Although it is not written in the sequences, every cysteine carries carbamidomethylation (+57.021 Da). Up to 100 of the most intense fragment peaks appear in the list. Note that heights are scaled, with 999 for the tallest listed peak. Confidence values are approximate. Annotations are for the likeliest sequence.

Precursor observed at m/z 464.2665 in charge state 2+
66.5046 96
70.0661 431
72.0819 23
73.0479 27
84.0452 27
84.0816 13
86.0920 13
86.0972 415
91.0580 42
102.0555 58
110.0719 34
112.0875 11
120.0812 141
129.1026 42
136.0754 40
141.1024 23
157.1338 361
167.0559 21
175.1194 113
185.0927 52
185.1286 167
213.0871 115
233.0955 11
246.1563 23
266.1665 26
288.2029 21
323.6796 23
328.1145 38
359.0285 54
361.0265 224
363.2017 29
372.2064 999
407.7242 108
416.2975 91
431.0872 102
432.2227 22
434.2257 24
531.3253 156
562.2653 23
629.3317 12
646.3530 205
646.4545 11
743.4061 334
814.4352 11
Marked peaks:
70.07 Imm-P
84.08 Imm-K-NH3
86.10 Imm-L/I
112.09 Imm-R-NH3
157.13 a2
175.12 y1
185.09 internal PD-CO
185.13 b2
213.09 internal PD
266.17 y4^2+
288.20 y2
323.68 y5^2+
328.11 internal PDD
363.20 y6-H2O^2+
372.21 y6^2+
407.72 y7^2+
416.30 y3
531.33 y4
629.33 y5-NH3
646.35 y5
743.41 y6
814.44 y7
Peptide call: LAPDDKIR, probability 99%
Theoretical neutral mass: 926.5185 Da
Error: -0.1 ppm
Share of listed intensity explained: 78%
Backbone bonds with an ion: 7 of 7
From protein: 2-oxoglutarate dehydrogenase E1 component (Pden_0555, A1AZH3)
Position in protein: 859-866
Protein's organism: Paracoccus denitrificans
Order not fixed by the main ion series: none

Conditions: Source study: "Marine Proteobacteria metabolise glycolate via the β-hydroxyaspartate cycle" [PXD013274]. organism=Paracoccus denitrificans PD1222. For digestion, trypsin was used. The spectra were recorded on Q Exactive.